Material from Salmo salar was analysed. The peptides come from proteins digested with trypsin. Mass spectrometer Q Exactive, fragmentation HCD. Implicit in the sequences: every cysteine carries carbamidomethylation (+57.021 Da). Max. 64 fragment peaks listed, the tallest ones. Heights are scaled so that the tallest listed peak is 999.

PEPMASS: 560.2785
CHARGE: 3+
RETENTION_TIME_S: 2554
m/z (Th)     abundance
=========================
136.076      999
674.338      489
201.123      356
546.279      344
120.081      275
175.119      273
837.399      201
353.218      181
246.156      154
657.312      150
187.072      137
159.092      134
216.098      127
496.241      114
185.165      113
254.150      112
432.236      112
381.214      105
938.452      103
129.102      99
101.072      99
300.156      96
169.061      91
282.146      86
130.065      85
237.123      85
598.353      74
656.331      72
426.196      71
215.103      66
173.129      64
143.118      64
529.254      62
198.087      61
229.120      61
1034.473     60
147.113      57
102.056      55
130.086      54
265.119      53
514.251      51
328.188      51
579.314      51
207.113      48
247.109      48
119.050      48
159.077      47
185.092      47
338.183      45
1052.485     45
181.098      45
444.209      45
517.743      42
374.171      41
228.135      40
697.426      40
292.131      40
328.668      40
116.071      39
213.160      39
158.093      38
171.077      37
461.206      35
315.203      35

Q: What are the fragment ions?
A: y1 +R (175.12) | y2 +A (246.16) | y3 +W (432.24) | y4 +N (546.28) | y5 +Q (674.34) | y6 +Y (837.40) | y7 +T (938.45) | y8 +N (1052.49) | b2 +EG (187.07) | b3 +L (300.16) | b5 +VD (514.25) | y1-NH3 (158.09) | y4-NH3 (529.25) | y5-NH3 (657.31) | y8-H2O (1034.47) | y8-H2O++ (517.74) | b2-H2O (169.06) | b3-H2O (282.15) | b4-H2O (381.21) | b5-H2O (496.24) | a1 (102.06) | a2 (159.08) | int LV-CO (185.17) | int NT-H2O (198.09) | int DI-CO (201.12) | int LV (213.16) | int VD (215.10) | int NT (216.10) | int IN (228.14) | int DI (229.12) | int TY-CO (237.12) | int TY-H2O (247.11) | int TY (265.12) | int YQ (292.13) | int LVD (328.19) | int DINT (444.21) | imm(Q) (101.07) | imm(Y) (136.08) | imm(W) (159.09)

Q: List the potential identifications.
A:
- EGLVDINTYQNWAR (confident)

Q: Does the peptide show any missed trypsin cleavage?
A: No site was missed.